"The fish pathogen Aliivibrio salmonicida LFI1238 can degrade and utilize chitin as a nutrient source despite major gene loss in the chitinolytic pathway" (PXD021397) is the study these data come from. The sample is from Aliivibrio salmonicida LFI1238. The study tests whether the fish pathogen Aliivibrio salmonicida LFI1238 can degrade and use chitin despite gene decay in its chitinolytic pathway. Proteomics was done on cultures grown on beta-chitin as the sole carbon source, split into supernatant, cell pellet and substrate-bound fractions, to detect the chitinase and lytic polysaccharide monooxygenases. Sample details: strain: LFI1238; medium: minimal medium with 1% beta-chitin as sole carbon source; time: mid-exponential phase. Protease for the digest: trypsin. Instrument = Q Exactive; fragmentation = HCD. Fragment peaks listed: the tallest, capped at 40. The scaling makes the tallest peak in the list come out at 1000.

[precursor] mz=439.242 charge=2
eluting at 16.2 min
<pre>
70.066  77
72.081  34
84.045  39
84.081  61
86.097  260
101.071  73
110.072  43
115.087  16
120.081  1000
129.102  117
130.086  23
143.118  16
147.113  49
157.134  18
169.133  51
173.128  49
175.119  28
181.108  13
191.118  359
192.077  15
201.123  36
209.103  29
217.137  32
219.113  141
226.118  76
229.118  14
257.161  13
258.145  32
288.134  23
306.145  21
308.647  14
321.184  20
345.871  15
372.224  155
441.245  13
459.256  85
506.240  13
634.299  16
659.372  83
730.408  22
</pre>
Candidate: FASISPQK (prob. 0.99)
Formula: C40H64N10O12
Monoisotopic mass: 876.4705 Da
Bonds covered: 6 of 7
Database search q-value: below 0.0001
Source protein: Large ribosomal subunit protein uL22 (rplV, B6EPT0)
Annotation:
mz,ion
147.113,y1 +K
372.224,y3 +PQ
459.256,y4 +S
659.372,y6 +SI
730.408,y7 +A
219.113,b2 +FA
306.145,b3 +S
129.102,y1-H2O
130.086,y1-NH3
257.161,y2-H2O
258.145,y2-NH3
441.245,y4-H2O
321.184,y6-H2O++
288.134,b3-H2O
191.118,a2
173.128,int. SI-CO
201.123,int. SI
226.118,int. PQ
70.066,immonium P
84.045,immonium Q-NH3
84.081,immonium K-NH3
86.097,immonium L/I
101.071,immonium Q
120.081,immonium F